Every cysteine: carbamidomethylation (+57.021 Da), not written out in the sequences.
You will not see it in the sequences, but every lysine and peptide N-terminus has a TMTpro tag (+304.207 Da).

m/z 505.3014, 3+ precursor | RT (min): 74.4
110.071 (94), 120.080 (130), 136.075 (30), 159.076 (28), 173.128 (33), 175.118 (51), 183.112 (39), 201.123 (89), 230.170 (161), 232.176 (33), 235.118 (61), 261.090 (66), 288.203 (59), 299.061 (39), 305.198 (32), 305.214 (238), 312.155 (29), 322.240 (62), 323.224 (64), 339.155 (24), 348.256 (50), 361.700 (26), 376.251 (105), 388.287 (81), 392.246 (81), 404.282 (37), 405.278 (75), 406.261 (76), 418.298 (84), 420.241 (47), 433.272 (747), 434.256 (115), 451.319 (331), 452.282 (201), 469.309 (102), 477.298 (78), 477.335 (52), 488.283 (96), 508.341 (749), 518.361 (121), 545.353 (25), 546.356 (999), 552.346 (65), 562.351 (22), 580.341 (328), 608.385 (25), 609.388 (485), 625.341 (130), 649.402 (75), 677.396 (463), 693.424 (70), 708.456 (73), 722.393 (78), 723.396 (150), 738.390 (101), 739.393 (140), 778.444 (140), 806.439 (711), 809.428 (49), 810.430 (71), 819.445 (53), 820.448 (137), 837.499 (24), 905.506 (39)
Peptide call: QLMEVTGK
Confidence in the match: 0.99
Theoretical neutral mass: 1512.8831 Da | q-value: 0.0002 | Taxon: Mus musculus | Neutral mass: 1512.882 Da
Interpreted peaks: 451.32 (y1) | 508.34 (y2) | 609.39 (y3) | 305.20 (y3^2+) | 708.46 (y4) | 837.50 (y5) | 433.27 (b1) | 546.36 (b2) | 677.40 (b3) | 806.44 (b4) | 905.51 (b5) | 405.28 (a1) | 518.36 (a2) | 649.40 (a3) | 778.44 (a4) | 159.08 (int TG) | 173.13 (int VT-28) | 183.11 (int VT-18) | 201.12 (int VT) | 261.09 (int ME) | 305.21 (intact tag)
Probably co-isolated: FQIPPHAELR (3+, m/z 504.63): 175.12 (y1) | 288.20 (y2) | 488.28 (y4) | 580.34 (b2) | 625.34 (y5) | 693.42 (b3) | 722.39 (y6) | 819.45 (y7)

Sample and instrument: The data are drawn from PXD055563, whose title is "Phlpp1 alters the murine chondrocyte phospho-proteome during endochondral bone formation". Sample organism: Mus musculus. The sample: material: chondrocytes; extract: total protein (unenriched); fraction: 10. Peptides were generated by digestion with trypsin. Acquisition was done on Orbitrap Fusion Lumos.